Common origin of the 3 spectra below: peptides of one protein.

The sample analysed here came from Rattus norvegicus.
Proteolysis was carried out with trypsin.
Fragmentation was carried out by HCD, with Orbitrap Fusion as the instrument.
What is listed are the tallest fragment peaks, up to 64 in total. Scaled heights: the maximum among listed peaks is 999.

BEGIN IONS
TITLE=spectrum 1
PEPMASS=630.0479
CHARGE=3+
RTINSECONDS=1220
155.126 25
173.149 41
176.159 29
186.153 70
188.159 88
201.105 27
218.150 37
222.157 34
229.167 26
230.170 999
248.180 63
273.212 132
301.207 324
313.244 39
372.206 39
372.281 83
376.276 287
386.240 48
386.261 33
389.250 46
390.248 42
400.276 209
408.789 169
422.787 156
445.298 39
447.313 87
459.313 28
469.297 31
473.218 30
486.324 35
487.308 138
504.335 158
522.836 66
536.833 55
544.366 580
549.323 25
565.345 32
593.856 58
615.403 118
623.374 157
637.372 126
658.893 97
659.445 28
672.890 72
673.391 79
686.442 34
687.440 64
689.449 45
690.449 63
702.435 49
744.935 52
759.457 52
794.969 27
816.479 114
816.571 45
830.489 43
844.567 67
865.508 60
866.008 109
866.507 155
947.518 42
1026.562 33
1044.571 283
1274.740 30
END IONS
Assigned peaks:
tag ion: 230.170
a1: 273.212
b1: 301.207
a2: 372.281
y1: 376.276
b2: 400.276
b4++: 422.787
internal SK[+229.1629]: 445.298
y2: 447.313
a3: 459.313
b3-H2O: 469.297
b3: 487.308
b6++: 536.833
y3: 544.366
b7++: 565.345
b8++: 593.856
y4: 615.403
b9++: 637.372
b10++: 672.890
internal SK[+229.1629]PM: 673.391
y5: 702.435
y11++: 744.935
y6: 759.457
y7: 816.479
a4: 816.571
b4: 844.567
y8: 947.518
y9-H2O: 1026.562
y9: 1044.571
Best candidate: [+229.1629]-AVSK[+229.1629]PMGGSAPAK[+229.1629] [0.99]

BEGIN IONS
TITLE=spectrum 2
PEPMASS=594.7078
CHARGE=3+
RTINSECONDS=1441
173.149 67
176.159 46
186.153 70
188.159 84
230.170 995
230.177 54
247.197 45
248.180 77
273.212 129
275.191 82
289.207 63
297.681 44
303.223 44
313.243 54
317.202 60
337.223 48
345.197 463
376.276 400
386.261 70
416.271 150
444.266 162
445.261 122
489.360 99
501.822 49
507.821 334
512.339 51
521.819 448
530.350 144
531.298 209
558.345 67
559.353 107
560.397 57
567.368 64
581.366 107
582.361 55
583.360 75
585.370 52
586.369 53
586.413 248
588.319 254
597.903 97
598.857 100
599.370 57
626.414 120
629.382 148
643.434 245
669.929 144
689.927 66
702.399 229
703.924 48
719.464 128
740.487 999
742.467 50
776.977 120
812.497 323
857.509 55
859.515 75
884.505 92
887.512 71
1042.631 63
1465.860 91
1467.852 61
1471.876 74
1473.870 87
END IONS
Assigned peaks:
tag ion: 230.170
a1: 317.202
b1: 345.197
y1: 376.276
a2: 416.271
b2: 444.266
y2: 489.360
internal GPK[+229.1629]: 512.339
b6++: 521.819
b3: 531.298
y3: 586.413
b4: 588.319
y7++: 597.903
b8++: 598.857
internal SGPK[+229.1629]: 599.370
y8++: 626.414
y4: 643.434
y9++: 669.929
b10++: 703.924
y10++: 719.464
y5: 740.487
b6: 1042.631
Best candidate: [+229.1629]-DVSGPK[+229.1629]PGPLK[+229.1629] [0.99]

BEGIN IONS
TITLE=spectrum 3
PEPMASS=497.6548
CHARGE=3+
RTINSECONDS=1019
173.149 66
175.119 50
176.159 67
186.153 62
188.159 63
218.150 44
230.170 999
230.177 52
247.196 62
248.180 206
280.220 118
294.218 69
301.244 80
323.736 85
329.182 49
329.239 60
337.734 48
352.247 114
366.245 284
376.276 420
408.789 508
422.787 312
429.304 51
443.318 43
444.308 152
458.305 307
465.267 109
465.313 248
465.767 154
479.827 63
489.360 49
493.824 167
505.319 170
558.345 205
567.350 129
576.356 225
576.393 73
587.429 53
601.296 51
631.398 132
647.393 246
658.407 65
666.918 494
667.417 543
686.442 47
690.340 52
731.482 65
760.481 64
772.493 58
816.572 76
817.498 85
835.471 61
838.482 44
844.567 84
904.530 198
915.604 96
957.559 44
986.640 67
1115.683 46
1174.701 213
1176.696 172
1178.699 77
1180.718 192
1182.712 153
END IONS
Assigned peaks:
tag ion: 230.170
b1++: 294.218
internal SGLA: 329.182
b2++: 337.734
b3++: 366.245
y1: 376.276
b4++: 422.787
b5++: 458.305
b6++: 493.824
y2: 505.319
b7++: 558.345
y3: 576.356
b1: 587.429
y4: 647.393
b3: 731.482
y5: 760.481
a4: 816.572
y6: 817.498
b4: 844.567
y7: 904.530
b5: 915.604
b6: 986.640
b7: 1115.683
Best candidate: [+229.1629]-K[+229.1629]SGLAAEK[+229.1629] [0.99]

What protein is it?
Cytoskeleton-associated protein 5 (Ckap5, A0A8I6ALB1).